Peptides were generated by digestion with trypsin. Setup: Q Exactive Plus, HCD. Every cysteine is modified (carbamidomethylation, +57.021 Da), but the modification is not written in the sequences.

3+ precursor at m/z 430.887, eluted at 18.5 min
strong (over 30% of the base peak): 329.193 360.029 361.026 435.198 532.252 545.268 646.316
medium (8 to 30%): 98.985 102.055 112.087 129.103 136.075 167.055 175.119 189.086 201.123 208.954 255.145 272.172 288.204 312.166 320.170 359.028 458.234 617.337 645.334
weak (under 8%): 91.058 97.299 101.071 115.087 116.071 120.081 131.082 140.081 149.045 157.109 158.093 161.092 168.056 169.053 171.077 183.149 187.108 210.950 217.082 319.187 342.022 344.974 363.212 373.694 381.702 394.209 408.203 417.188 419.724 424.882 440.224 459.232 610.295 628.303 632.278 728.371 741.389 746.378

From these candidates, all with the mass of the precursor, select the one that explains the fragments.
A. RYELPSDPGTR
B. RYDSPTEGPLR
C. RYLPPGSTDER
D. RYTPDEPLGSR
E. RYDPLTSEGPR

E

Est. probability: 99%
Peak identities:
y1	175.119
y2	272.172
y3	329.193
y4	458.234
y5	545.268
y6	646.316
b2	320.170
b3	435.198
b4	532.252
b5	645.334
b6	746.378
b6^2	373.694
y1-H2O	157.109
y1-NH3	158.093
y2-NH3	255.145
y3-NH3	312.166
y4-H2O	440.224
y7-H2O	741.389
y8-H2O^2	419.724
b3-H2O	417.188
b5-NH3	628.303
b6-H2O	728.371
b7-H2O^2	408.203
a5	617.337
parent-H2O^3	424.882
int TS-CO	161.092
int TS-H2O	171.077
int TS	189.086
int SE	217.082
imm(E)	102.055
imm(R-NH3)	112.087
imm(Y)	136.075